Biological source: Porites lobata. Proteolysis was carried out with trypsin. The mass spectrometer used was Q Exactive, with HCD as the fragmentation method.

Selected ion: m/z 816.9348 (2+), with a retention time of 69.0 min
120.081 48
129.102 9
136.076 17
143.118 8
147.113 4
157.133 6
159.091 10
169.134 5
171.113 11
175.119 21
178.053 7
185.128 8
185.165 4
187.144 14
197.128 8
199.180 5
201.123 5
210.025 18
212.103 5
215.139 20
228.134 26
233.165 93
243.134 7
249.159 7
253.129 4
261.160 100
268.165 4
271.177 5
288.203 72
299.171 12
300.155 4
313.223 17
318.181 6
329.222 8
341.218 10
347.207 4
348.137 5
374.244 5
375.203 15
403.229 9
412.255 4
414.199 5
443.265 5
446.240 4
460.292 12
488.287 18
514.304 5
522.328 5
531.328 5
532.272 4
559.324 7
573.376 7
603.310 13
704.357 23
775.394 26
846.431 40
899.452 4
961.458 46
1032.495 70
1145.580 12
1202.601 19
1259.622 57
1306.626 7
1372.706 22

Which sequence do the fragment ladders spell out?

Neutral precursor mass: 1631.855 Da, from m/z 816.9348 at charge 2+.

Here is the y series, read from the C-terminus and starting from water plus a proton (19.018):
y1 175.119: +156.101 = R
y2 288.203: +113.084 = L/I
y3 403.229: +115.026 = D
y4 532.272: +129.043 = E
y5 603.310: +71.038 = A
y6 704.357: +101.047 = T
y7 775.394: +71.037 = A
y8 846.431: +71.037 = A
y9 961.458: +115.027 = D
y10 1032.495: +71.037 = A
y11 1145.580: +113.085 = L/I
y12 1202.601: +57.021 = G
y13 1259.622: +57.021 = G
y14 1372.706: +113.084 = L/I
Subtracting the last y ion from MH+: 260.16 = possibly F + L/I

b fragments, read from the N-terminus, starting with one proton (1.007):
b2 261.160: +260.153 = possibly F + L/I
b3 374.244: +113.084 = L/I
b? 488.287: +114.043 = perhaps N, or G + G

Putting the steps together: (260.153 Da)LGGLADAATAEDLR. This is not a full sequence. L stands for leucine or isoleucine, which have the same mass.

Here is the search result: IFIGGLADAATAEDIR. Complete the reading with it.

- IF: calculated 260.152, observed 260.153
Calculated mass 1631.852 Da; observed 1631.855 Da.

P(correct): 0.99
Ion assignments: 120.08 is immonium F, 143.12 is int. IG-CO, 157.13 is int. LA-CO, 171.11 is int. IG, 175.12 is y1, 185.13 is int. LA, 228.13 is int. IGG, 233.17 is a2, 261.16 is b2, 271.18 is y2-NH3, 288.20 is y2, 299.17 is int. GGLA, 300.16 is int. LAD, 318.18 is int. FIG, 341.22 is int. IGGL, 374.24 is b3, 375.20 is int. FIGG, 403.23 is y3, 460.29 is a5, 488.29 is b5, 532.27 is y4, 603.31 is y5, 704.36 is y6, 775.39 is y7, 846.43 is y8, 961.46 is y9, 1032.50 is y10, 1145.58 is y11, 1202.60 is y12, 1259.62 is y13, 1372.71 is y14